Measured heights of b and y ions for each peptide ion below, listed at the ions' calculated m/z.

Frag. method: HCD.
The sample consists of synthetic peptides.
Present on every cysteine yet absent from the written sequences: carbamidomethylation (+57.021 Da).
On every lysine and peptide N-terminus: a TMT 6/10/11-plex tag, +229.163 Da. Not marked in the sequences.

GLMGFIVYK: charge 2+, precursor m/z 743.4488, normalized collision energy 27
287.1917, 21 b1; 376.2757, 95 y1;
400.2757, 81 b2; 531.3162, 72 b3;
539.3391, 95 y2; 588.3377, 33 b4;
638.4075, 84 y3; 735.4061, 100 b5;
751.4915, 60 y4; 848.4902, 60 b6;
898.5599, 19 y5; 947.5586, 61 b7;
955.5814, 64 y6; 1086.6219, 34 y7;
1110.6219, 31 b8

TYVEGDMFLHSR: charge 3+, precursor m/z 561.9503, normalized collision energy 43
175.1190, 34 y1; 200.1086, 15 y3++;
256.6506, 5 y4++; 262.1510, 33 y2;
331.2179, 53 b1; 399.2099, 45 y3;
494.2812, 100 b2; 512.2939, 42 y4;
593.3496, 57 b3; 659.3624, 38 y5;
722.3922, 19 b4; 779.4137, 10 b5;
790.4028, 17 y6; 894.4406, 77 b6;
962.4512, 6 y8; 1025.4811, 7 b7;
1091.4939, 4 y9

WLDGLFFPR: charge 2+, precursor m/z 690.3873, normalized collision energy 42
175.1190, 29 y1; 272.1717, 49 y2;
416.2495, 45 b1; 419.2401, 13 y3;
529.3336, 13 b2; 566.3085, 7 y4;
644.3605, 41 b3; 679.3926, 3 y5;
701.3820, 46 b4; 736.4141, 100 y6;
814.4661, 48 b5; 851.4410, 9 y7;
961.5345, 20 b6; 964.5251, 12 y8;
1108.6029, 2 b7

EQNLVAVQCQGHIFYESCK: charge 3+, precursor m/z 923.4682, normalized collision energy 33
359.2128, 17 b1; 376.2757, 57 y1;
487.2714, 20 b2; 536.3064, 11 y2;
601.3143, 20 b3; 623.3384, 44 y3;
656.8315, 14 y8++; 714.3984, 34 b4;
752.3810, 58 y4; 797.4039, 93 b12++;
813.4668, 55 b5; 829.3868, 7 y11++;
853.9459, 29 b13++; 884.5039, 57 b6;
915.4443, 70 y5; 927.4801, 26 b14++;
978.4689, 7 y14++; 983.5723, 46 b7;
1062.5127, 100 y6; 1111.6309, 25 b8;
1175.5968, 39 y7; 1271.6615, 7 b9;
1312.6558, 7 y8; 1369.6772, 9 y9;
1456.7416, 20 b11